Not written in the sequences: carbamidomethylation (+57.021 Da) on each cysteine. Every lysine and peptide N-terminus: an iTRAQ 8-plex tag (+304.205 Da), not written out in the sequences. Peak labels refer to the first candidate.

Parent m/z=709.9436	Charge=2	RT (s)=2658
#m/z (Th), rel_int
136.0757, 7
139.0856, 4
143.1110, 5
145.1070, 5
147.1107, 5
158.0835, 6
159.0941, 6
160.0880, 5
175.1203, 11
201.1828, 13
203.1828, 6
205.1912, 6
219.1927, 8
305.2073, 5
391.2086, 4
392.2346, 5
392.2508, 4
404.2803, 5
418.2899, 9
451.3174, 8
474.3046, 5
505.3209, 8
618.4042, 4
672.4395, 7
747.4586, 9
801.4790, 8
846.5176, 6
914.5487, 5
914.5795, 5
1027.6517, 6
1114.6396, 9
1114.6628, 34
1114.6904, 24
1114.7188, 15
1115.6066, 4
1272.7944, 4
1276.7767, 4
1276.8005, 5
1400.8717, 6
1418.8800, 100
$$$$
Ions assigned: 175.12: y1; 392.23: y7-H2O 2+; 392.25: b1; 474.30: y4; 505.32: b2; 618.40: b3; 672.44: y6; 747.46: b4; 801.48: y7; 846.52: b5; 914.58: y8; 1027.65: y9; 1418.88: parent
Possible identities: {"SLLEVVVLSR": "99%"}
Modifications: only the fixed ones
Error: -6.0 ppm
Cleavages seen: 7 of 9
Protein match: CCR4-NOT transcription complex subunit 1 (CNOT1, A0ABI7VZ54)
Organism: Felis catus
Neutral mass: 1417.873 Da
Residues the ladder does not order: V7-S9

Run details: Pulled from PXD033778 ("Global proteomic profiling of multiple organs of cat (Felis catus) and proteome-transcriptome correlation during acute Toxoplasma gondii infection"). Species sampled: Felis catus. Digestion was done with trypsin. Data were collected on TripleTOF 5600.